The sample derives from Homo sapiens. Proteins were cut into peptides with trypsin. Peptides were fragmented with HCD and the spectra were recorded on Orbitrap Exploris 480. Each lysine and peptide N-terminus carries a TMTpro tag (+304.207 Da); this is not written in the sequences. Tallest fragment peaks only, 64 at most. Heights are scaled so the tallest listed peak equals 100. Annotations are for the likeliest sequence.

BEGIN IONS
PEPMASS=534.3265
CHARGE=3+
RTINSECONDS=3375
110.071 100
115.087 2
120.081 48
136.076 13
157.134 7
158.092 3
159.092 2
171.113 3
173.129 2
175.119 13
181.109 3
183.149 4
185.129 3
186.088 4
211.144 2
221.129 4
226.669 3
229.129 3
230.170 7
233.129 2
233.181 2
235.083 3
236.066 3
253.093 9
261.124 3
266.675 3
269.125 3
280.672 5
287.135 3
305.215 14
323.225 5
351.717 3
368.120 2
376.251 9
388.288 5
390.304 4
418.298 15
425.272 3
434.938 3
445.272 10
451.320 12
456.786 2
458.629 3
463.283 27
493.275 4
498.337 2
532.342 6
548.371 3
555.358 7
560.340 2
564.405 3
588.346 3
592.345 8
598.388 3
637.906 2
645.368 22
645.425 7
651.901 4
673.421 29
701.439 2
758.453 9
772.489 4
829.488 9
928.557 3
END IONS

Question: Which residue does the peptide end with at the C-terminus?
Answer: R = arginine.

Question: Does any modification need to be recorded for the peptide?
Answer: The answer is no.

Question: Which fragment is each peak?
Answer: [(158.092, "y1-NH3"), (175.119, "y1"), (229.129, "y2-NH3"), (269.125, "internal GQT-H2O"), (287.135, "internal GQT"), (305.215, "cleaved tag"), (376.251, "b1"), (445.272, "b2-H2O"), (463.283, "b2"), (532.342, "a3"), (560.340, "b3"), (588.346, "y5"), (645.368, "y6"), (645.425, "a4"), (673.421, "b4"), (758.453, "y7"), (772.489, "b5"), (829.488, "y8"), (928.557, "y9")]

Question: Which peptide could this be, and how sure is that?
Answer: ASPLVAIGQTLAR, 99%

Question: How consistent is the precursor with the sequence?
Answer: We calculate m/z 534.3284, so the error is -3.5 ppm.